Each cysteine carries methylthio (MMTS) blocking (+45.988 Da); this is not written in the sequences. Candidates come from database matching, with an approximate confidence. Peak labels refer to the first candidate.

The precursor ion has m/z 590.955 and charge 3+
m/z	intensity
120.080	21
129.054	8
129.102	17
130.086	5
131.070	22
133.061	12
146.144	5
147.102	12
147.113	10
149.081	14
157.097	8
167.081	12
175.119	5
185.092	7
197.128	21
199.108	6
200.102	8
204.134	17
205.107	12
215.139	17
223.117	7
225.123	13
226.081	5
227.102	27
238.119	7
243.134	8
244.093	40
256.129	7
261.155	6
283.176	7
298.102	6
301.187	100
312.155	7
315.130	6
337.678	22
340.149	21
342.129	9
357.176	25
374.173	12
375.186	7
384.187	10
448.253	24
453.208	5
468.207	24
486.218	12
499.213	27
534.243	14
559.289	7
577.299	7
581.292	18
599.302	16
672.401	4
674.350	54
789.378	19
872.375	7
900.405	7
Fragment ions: 120.080 -> immonium F, 129.102 -> y1-H2O, 130.086 -> y1-NH3, 147.113 -> y1, 157.097 -> internal PS-CO, 167.081 -> internal PS-H2O, 185.092 -> internal PS, 199.108 -> internal PE-CO, 200.102 -> internal AQ, 204.134 -> y2, 215.139 -> a2, 225.123 -> b2-H2O, 227.102 -> internal PE, 238.119 -> internal PSA-H2O, 243.134 -> b2, 244.093 -> internal DQ, 256.129 -> internal PSA, 283.176 -> y3-H2O, 301.187 -> y3, 315.130 -> internal AQD, 337.678 -> y6++, 340.149 -> b3-H2O, 342.129 -> internal DPE, 357.176 -> internal LDQ, 374.173 -> internal PEF, 384.187 -> internal PSAQ, 448.253 -> y4, 468.207 -> b4-H2O, 486.218 -> b4, 499.213 -> internal PSAQD, 559.289 -> y5-H2O, 577.299 -> y5, 581.292 -> b5-H2O, 599.302 -> b5, 674.350 -> y6, 789.378 -> y7, 900.405 -> y8-NH3
Match: ELDQLPSAQDPEFPGK
Chance of being right: 0.99
Modifications: none | Calculated monoisotopic mass: 1769.8472 Da | Matched intensity: 78% | Cleavages seen: 10 of 15 | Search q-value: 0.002 | Neutral mass: 1769.843 Da

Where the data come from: The sample comes from Marchantia polymorpha. Digestion: trypsin. Spectra were recorded on Orbitrap Exploris 480 using HCD fragmentation.